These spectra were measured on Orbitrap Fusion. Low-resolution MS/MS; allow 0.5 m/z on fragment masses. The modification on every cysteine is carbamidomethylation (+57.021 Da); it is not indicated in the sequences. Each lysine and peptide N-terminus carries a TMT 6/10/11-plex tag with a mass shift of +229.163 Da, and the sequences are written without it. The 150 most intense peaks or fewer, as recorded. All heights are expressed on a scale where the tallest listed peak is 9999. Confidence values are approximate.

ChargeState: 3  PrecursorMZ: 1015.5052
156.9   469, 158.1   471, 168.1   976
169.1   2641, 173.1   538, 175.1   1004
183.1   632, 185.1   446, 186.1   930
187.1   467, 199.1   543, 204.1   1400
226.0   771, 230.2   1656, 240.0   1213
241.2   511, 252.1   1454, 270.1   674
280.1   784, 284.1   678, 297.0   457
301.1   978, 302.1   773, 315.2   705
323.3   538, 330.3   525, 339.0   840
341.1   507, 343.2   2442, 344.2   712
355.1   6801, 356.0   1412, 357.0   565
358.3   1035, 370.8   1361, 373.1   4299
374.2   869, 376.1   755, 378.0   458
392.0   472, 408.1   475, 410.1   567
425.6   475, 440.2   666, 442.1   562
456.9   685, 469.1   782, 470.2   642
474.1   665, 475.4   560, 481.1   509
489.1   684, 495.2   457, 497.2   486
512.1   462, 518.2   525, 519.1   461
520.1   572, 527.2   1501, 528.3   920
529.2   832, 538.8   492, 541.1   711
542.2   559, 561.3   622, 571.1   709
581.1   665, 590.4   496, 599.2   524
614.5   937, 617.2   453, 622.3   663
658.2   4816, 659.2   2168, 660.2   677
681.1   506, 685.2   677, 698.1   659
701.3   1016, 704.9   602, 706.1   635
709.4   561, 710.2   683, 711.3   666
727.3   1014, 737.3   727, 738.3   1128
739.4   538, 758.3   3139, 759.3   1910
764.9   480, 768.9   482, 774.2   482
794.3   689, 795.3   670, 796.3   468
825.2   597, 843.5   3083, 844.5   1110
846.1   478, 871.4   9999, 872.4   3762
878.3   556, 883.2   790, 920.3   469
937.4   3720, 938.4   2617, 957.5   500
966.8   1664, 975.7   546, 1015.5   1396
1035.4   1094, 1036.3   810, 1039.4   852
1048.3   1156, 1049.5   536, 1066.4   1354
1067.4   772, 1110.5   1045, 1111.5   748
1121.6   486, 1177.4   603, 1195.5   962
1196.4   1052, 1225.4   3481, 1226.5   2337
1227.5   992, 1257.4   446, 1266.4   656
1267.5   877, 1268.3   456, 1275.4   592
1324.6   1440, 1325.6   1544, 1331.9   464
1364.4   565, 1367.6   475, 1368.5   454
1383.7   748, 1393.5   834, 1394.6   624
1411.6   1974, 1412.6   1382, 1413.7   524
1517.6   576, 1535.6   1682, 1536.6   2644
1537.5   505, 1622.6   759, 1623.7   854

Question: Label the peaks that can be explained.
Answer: 175.1 y1 +R, 373.1 y3 +PT, 474.1 y4 +T, 561.3 y5 +S, 658.2 y6 +P, 825.2 y7 +S[+79.9663], 1035.4 y9 +PL, 1364.4 y12 +AEE, 1536.6 y14 +AT, 343.2 b1 +L, 440.2 b2 +P, 527.2 b3 +S, 701.3 b5 +SS, 758.3 b6 +G, 871.4 b7 +L, 1225.4 b11, 1324.6 b12 +V, 1411.6 b13 +S, 355.1 y3-H2O, 727.3 y7-H3PO4, 937.4 y9-H3PO4, 469.1 y9-H3PO4++, 1066.4 y10-H3PO4, 1195.5 y11-H3PO4, 1275.4 y11-H2O, 1266.4 y12-H3PO4, 1367.6 y13-H3PO4, 1535.6 y15-H3PO4, 315.2 a1, 1039.4 b9 or y20++, 1110.5 b10 or b21++, 356.0 y3-H2O iso1, 374.2 y3 iso1, 659.2 y6 iso1, 759.3 b6 iso1, 872.4 b7 iso1, 1036.3 y9 iso1, 1067.4 y10-H3PO4 iso1, 1226.5 b11 iso1, 1368.5 y13-H3PO4 iso1, 1412.6 b13 iso1, 1537.5 y14 iso1

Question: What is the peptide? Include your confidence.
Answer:
#1 LPSSSGLPAADVSPATAEEPLS[+79.9663]PSTPTR (confidence 98%)